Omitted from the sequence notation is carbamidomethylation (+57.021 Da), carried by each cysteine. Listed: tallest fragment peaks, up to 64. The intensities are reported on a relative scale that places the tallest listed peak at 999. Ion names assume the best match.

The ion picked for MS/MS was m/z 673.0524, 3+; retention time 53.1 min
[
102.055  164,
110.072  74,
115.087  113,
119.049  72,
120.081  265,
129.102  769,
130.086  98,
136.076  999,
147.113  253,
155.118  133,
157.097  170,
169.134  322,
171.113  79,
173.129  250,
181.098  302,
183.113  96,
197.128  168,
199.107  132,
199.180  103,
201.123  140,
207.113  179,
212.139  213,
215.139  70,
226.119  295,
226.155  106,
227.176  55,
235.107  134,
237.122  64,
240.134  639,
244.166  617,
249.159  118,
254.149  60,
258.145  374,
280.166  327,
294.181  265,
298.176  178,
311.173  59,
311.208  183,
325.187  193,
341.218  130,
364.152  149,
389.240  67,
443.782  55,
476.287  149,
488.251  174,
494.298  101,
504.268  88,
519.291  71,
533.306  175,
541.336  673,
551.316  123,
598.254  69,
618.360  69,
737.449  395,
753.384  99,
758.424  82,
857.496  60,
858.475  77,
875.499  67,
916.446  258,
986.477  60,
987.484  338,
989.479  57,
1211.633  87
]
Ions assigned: a1 102.055 | y1-H2O 129.102 | y1-NH3 130.086 | immonium Y 136.076 | y1 147.113 | y2-H2O 226.155 | b2-H2O 240.134 | y2 244.166 | b2 258.145 | VPT-H2O internal 280.166 | PPV internal 294.181 | VPT internal 298.176 | VPQ internal 325.187 | PQVY internal 488.251 | PVPTV internal 494.298 | PPVPQ internal 519.291 | b5-H2O 533.306 | y5 541.336 | b5 551.316 | PPVPQV internal 618.360 | y7 737.449 | b7-H2O 758.424 | b8-H2O 857.496 | b8-NH3 858.475 | b8 875.499
Peptide: EKPPVPQVYLEPVPTVPK - probable, 90%
PTMs: none | Formula: C96H153N21O26 | Precursor mass error: +2.9 ppm | Backbone bonds with an ion: 7 of 17 | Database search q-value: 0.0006

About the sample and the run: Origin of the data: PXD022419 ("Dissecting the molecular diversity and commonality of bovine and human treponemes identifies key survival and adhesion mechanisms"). The sample: material: cell pellet. Enzyme: trypsin. Acquired on Q Exactive.